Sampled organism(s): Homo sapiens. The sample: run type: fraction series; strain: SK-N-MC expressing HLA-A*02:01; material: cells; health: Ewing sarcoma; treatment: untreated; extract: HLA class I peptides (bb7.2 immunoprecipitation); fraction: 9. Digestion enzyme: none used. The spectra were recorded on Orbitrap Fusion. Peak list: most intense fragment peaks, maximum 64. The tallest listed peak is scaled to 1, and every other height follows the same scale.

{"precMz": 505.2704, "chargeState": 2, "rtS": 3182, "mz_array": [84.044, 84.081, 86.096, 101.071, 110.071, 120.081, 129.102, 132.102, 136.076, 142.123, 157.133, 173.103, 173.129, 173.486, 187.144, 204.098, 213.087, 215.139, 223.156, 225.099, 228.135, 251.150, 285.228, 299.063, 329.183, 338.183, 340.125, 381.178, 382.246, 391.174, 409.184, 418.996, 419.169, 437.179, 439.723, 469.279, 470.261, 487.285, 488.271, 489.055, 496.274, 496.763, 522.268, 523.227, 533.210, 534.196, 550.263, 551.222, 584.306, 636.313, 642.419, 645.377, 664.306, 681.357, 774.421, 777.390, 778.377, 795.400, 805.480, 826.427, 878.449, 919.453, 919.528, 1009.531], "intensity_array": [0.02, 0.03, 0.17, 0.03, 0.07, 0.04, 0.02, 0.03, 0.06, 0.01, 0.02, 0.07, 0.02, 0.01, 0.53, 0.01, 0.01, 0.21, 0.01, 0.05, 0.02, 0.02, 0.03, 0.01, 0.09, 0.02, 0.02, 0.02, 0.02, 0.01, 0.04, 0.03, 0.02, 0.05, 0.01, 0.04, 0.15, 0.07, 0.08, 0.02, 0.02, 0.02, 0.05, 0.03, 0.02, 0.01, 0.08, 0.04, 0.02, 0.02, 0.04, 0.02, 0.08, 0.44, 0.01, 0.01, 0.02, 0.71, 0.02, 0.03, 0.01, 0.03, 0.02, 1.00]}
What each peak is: y(1) +I = 132.10 | y(3) +HL = 382.25 | y(4) +S = 469.28 | y(5) +D = 584.31 | y(6) +P = 681.36 | y(7) +N = 795.40 | b(2) +TL = 215.14 | b(3) +N = 329.18 | b(8)++ = 439.72 | y(7)-H2O = 777.39 | y(7)-NH3 = 778.38 | a(2) = 187.14 | p = 1009.53 | int. PD = 213.09 | int. HL-CO = 223.16 | int. SH = 225.10 | int. LN = 228.14 | int. HL = 251.15 | int. SHL = 338.18 | int. DSH = 340.13 | int. PDSH = 437.18 | int. PDSHL = 550.26 | imm(L/I) = 86.10 | imm(H) = 110.07
What it could be: {"TLNPDSHLI": "very strong, 99%"}
Mods: none; Chemical formula: C44H72N12O15; Cleavages seen: 6 of 8; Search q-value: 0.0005; Protein's organism: Homo sapiens; Observed mass: 1008.526 Da